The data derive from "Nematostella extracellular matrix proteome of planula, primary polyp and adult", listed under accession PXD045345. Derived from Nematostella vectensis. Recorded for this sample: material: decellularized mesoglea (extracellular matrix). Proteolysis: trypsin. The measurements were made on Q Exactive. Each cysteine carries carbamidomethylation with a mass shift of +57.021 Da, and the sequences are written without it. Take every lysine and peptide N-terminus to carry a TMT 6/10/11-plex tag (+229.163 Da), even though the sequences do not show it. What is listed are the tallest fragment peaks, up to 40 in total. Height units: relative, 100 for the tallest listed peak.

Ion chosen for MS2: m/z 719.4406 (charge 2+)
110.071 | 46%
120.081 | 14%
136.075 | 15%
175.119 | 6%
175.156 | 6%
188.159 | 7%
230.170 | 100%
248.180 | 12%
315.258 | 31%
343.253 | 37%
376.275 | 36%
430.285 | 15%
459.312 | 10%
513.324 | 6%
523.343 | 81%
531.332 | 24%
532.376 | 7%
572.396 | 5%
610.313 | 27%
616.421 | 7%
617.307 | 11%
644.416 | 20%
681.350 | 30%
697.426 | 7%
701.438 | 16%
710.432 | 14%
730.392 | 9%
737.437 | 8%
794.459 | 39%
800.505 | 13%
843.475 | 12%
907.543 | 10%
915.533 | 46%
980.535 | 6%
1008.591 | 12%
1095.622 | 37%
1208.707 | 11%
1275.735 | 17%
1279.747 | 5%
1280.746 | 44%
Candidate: ISTIGVDFK [99%]
Modified residues: only the fixed ones | Chemical formula: C61[13C]8H114N12[15N]2O18 | Monoisotopic mass: 1436.8645 Da | Precursor error: +1.5 ppm | Share of listed intensity explained: 66% | Backbone bonds with an ion: 8 of 8 | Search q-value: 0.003 | Order not shown by the fragments: none
Annotation: 230.17 [tag ion], 523.34 [y2], 915.53 [b7], 794.46 [y5], 343.25 [b1], 1095.62 [y8], 376.28 [y1], 315.26 [a1], 531.33 [b3], 644.42 [b4], 701.44 [b5], 430.29 [b2], 710.43 [precursor-H2O++], 120.08 [imm(F)], 800.51 [b6], 1008.59 [y7], 907.54 [y6], 737.44 [y4], 616.42 [a4], 513.32 [b3-H2O]